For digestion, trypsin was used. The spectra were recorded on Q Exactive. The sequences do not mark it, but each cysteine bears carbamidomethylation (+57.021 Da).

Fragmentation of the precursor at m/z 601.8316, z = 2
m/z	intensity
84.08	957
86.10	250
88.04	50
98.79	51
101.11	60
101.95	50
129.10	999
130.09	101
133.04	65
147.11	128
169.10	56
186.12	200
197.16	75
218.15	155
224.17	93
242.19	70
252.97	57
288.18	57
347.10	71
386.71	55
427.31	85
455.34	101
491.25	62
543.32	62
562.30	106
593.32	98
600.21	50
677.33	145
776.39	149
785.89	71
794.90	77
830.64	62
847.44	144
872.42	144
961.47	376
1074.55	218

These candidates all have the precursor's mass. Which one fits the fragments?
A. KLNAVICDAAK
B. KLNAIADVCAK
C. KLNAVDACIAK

Option C: KLNAVDACIAK.

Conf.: 99%
Fragment matches:
ion	m/z
imm(K-NH3)	84.08
imm(L/I)	86.10
imm(D)	88.04
a1	101.11
y1-H2O	129.10
y1-NH3	130.09
imm(C(cam))	133.04
y1	147.11
y2	218.15
b2-H2O	224.17
b2	242.19
DAC internal	347.10
y5	562.30
precursor-NH3++	593.32
y6	677.33
y7	776.39
y8	847.44
b8	872.42
y9	961.47
y10	1074.55